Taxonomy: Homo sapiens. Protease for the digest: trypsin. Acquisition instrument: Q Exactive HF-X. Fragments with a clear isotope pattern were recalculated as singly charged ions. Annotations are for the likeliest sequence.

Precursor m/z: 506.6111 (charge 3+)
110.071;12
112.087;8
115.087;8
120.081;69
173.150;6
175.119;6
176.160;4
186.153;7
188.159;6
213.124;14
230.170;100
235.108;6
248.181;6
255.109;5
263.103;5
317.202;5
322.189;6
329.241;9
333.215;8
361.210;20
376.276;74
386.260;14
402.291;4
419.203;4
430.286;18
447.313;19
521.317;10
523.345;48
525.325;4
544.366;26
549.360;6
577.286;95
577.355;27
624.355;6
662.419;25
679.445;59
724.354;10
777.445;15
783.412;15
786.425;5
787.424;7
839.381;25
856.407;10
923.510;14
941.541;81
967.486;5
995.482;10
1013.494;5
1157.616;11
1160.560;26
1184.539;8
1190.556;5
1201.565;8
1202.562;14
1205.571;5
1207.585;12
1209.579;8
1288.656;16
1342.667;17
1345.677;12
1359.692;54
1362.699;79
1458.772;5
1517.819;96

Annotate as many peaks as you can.
m/z 376.276: y1 +K(tmt)
m/z 523.345: y2 +F
m/z 679.445: y3 +R
m/z 941.541: y5 +FD
m/z 1157.616: y7 +TD
m/z 361.210: b1 +(tmt)-M
m/z 577.286: b3 +TD
m/z 724.354: b4 +F
m/z 839.381: b5 +D
m/z 995.482: b6 +R
m/z 662.419: y3-NH3
m/z 777.445: y4-NH3
m/z 333.215: a1
m/z 967.486: a6
m/z 1517.819: parent
m/z 235.108: int(DF-CO)
m/z 263.103: int(DF)
m/z 419.203: int(FDR)
m/z 112.087: imm(R-NH3)
m/z 120.081: imm(F)
m/z 230.170: cleaved tag

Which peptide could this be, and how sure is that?
(tmt)-MTDFDRFK(tmt)
Conf.: 99%
Next best: none close

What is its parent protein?
Large ribosomal subunit protein eL14 (RPL14, P50914), residues 104 to 111.